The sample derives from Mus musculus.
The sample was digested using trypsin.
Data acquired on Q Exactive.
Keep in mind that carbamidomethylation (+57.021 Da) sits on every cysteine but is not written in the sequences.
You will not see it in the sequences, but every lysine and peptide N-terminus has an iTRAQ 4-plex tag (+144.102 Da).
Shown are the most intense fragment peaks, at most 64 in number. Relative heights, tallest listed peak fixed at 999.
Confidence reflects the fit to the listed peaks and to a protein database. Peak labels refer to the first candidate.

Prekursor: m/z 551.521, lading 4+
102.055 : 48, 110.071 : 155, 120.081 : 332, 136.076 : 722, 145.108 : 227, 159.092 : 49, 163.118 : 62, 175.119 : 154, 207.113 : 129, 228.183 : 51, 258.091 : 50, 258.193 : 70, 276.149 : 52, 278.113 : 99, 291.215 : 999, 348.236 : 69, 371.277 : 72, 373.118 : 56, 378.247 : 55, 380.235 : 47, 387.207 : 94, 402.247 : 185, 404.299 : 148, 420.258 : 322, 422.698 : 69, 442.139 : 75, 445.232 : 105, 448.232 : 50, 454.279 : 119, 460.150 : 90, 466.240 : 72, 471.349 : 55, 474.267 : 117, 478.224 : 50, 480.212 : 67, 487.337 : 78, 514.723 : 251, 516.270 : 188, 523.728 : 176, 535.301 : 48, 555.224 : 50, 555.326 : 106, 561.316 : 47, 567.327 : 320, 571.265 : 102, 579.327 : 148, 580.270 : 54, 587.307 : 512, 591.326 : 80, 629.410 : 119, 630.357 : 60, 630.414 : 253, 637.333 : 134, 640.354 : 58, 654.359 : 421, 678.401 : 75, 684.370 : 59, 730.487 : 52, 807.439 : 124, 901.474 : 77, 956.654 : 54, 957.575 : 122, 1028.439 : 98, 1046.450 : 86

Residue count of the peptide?
Its length is 16 residues.

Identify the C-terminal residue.
Lysine, symbol K.

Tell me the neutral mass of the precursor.
With 1.00728 as the proton mass, (m/z − 1.00728) × 4 = 2202.055 Da.

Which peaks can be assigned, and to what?
291.215 y1 +K
420.258 y2 +E
567.327 y3 +F
654.359 y4 +S
445.232 b2 +YH
516.270 b3 +A
587.307 b4 +A
422.698 b6++ +PC
480.212 b7++ +N[Deamidated]
1046.450 b8 +S
523.728 b8++
580.270 b9++ +I
402.247 y2-H2O
637.333 y4-NH3
1028.439 b8-H2O
514.723 b8-H2O++
571.265 b9-H2O++
258.091 internal-PC
278.113 internal-YN
373.118 internal-PCN[Deamidated]
460.150 internal-PCN[Deamidated]S
102.055 imm(E)
110.071 imm(H)
120.081 imm(F)
136.076 imm(Y)
145.108 intact tag

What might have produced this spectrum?
YHAAPCN[Deamidated]SIYNISFEK, 98%

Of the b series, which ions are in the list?
b2, b3, b4, b6, b7, b8 and b9.

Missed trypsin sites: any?
No missed cleavages.

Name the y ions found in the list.
y1, y2, y3 and y4.

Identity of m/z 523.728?
The ion observed at m/z 523.728 is b8++. It represents the first 8 residues (YHAAPCNS), charge 2+.